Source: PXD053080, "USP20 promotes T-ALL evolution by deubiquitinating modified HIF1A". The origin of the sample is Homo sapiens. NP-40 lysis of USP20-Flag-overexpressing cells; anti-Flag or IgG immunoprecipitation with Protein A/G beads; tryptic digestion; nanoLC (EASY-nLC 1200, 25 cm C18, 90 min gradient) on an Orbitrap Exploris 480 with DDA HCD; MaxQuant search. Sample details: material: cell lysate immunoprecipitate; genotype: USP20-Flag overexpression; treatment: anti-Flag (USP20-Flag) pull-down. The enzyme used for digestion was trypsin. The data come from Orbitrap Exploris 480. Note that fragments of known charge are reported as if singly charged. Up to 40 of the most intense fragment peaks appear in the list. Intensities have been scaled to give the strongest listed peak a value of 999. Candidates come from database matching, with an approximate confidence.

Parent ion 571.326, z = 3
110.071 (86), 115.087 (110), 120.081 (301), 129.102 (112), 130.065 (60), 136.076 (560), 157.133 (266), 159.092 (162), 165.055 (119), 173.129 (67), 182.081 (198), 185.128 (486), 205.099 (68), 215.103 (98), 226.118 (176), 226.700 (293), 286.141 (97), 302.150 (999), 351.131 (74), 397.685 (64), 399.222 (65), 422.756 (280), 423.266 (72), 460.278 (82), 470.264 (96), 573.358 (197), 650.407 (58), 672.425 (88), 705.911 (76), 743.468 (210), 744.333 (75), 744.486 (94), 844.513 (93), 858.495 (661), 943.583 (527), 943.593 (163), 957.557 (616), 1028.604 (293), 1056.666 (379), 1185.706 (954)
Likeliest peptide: HLRPGGILVLEPQPW (90%)
PTMs: none
Elemental formula: C81H126N22O19
Calculated monoisotopic mass: 1710.9570 Da
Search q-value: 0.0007
Source protein: 7SK snRNA methylphosphate capping enzyme (MEPCE, Q7L2J0)
Precursor neutral mass: 1710.956 Da
Stretches of unproven order: H1-L8, P12-Q13
Annotated peaks: y1 = 205.099 | y2 = 302.150 | b8 = 844.513 | b8 2+ = 422.756 | b9 = 943.583 | b10 = 1056.666 | b11 = 1185.706 | b13 2+ = 705.911 | immonium H = 110.071 | immonium W = 159.092